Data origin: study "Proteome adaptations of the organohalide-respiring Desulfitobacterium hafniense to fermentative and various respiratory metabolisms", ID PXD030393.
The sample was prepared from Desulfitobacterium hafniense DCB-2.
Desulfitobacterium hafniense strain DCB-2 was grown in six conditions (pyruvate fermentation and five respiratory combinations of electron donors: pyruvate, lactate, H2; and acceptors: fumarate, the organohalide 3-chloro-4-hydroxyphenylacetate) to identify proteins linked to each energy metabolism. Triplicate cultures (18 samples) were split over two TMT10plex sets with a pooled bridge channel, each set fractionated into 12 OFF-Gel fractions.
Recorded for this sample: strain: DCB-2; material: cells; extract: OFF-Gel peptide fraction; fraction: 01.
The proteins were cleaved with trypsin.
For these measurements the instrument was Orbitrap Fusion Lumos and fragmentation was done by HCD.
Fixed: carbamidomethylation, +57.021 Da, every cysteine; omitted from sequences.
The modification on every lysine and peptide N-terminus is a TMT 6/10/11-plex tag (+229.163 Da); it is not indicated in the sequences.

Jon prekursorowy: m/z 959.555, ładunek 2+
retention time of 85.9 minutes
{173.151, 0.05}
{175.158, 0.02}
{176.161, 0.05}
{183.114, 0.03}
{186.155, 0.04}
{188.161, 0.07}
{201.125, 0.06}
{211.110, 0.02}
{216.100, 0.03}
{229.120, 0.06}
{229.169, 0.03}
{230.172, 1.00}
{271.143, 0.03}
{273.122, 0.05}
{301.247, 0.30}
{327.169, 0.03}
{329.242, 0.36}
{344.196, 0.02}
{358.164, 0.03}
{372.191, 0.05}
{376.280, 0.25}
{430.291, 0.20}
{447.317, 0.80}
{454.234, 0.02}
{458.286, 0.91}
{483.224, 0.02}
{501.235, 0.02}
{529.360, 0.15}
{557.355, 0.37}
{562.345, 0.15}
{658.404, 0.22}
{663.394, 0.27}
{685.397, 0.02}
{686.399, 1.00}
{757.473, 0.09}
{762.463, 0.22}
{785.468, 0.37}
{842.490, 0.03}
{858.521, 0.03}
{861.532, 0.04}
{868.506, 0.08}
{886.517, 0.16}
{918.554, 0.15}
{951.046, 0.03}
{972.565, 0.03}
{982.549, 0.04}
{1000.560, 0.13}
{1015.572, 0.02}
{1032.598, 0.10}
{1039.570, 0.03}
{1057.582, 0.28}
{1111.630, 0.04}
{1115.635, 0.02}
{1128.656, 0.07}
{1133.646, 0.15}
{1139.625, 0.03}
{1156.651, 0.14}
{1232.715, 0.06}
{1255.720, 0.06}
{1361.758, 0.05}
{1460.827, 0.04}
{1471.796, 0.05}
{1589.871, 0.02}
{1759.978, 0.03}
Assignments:
- int. VT-H2O, 183.114
- int. VT, 201.125
- int. EV-H2O, 211.110
- int. TN, 216.100
- int. EV, 229.120
- cleaved tag, 230.172
- int. NGV, 271.143
- int. TNG, 273.122
- a1+, 301.247
- b1+, 329.242
- int. EVE, 358.164
- int. VTNG, 372.191
- y1+, 376.280
- a2+, 430.291
- y2+, 447.317
- b2+, 458.286
- a3+, 529.360
- b3+, 557.355
- y3+, 562.345
- a4+, 658.404
- y4+, 663.394
- b4+, 686.399
- a5+, 757.473
- y5+, 762.463
- b5+, 785.468
- a6+, 858.521
- y6+, 861.532
- b6-H2O+, 868.506
- b6+, 886.517
- y7+, 918.554
- precursor-NH3++, 951.046
- a7+, 972.565
- b7-H2O+, 982.549
- b7+, 1000.560
- y8-NH3+, 1015.572
- y8+, 1032.598
- b8-H2O+, 1039.570
- b8+, 1057.582
- y9-H2O+, 1115.635
- a9+, 1128.656
- y9+, 1133.646
- b9-NH3+, 1139.625
- b9+, 1156.651
- y10+, 1232.715
- b10+, 1255.720
- y11+, 1361.758
- y12+, 1460.827
- b12+, 1471.796
- y13+, 1589.871
Suggested sequence: VEVEVTNGVVTDAK
Confidence in the match: confident, 99%
PTMs: only the fixed ones; Chemical formula: C78[13C]8H146N18[15N]2O28; Calculated mass: 1917.0825 Da; Cleavages seen: 13 of 13; Protein's organism: Desulfitobacterium hafniense; Precursor neutral mass: 1917.095 Da; Stretches of unproven order: none